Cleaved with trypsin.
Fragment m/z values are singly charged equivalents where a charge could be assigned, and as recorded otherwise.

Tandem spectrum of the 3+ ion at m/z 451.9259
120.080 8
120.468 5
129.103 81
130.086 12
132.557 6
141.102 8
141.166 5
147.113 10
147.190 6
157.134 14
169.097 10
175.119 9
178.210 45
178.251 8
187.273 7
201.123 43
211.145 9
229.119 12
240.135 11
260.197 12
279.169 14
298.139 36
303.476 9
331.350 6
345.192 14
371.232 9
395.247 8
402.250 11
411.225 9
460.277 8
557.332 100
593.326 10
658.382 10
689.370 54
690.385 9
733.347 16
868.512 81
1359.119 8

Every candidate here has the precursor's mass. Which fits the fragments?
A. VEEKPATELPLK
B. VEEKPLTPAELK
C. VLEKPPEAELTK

Answer B: VEEKPLTPAELK.

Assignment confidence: 0.99
Explained peaks:
129.103	y1-H2O
130.086	y1-NH3
141.102	int PA-CO
147.113	y1
169.097	int PA
201.123	a2
211.145	int PL
229.119	b2
260.197	y2
279.169	y5++
298.139	int PAE
371.232	y3-H2O
411.225	int PAEL
460.277	y4
557.332	y5
658.382	y6
868.512	y8